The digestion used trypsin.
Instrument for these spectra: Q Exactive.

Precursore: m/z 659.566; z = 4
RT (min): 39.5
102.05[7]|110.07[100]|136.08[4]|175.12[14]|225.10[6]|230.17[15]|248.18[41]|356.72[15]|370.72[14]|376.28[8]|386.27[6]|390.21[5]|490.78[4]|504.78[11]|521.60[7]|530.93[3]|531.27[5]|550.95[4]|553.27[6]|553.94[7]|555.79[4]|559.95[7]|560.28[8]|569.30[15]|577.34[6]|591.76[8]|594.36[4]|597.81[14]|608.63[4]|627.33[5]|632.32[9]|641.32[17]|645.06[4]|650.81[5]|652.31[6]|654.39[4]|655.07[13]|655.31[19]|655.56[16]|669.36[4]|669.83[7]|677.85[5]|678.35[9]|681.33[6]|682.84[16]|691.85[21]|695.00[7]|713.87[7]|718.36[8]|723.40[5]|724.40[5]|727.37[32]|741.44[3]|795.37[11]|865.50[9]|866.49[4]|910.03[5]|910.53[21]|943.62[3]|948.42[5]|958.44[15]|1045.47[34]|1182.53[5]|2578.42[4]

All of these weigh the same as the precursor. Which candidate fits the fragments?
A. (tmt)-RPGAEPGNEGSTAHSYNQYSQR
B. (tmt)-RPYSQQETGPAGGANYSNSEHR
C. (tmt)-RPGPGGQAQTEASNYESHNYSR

(A)
b and y ions matched: 22 for A, 2 for B and 2 for C.

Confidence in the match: 0.99
Ions assigned: {"y1": 175.12, "y3": 390.21, "y4": 553.27, "y5": 681.33, "y6": 795.37, "y7": 958.44, "y8": 1045.47, "y9": 1182.53, "y9 2+": 591.76, "y17 2+": 948.42, "b1": 386.27, "b5 2+": 370.72, "b8 2+": 504.78, "b9 2+": 569.30, "b10 2+": 597.81, "b11 2+": 641.32, "b12 2+": 691.85, "b13 2+": 727.37, "b14 3+": 530.93, "b15 3+": 559.95, "b17 3+": 652.31, "b18 3+": 695.00, "b4-NH3": 594.36, "b5-NH3": 723.40, "b11-H2O 2+": 632.32, "b12-H2O 2+": 682.84, "b13-H2O 2+": 718.36, "precursor-H2O 4+": 655.07, "precursor-NH3 4+": 655.31, "internal HS": 225.10, "immonium E": 102.05, "immonium H": 110.07, "immonium Y": 136.08, "whole tag": 230.17, "b15 3+ 13C": 560.28, "precursor-NH3 4+ 13C": 655.56}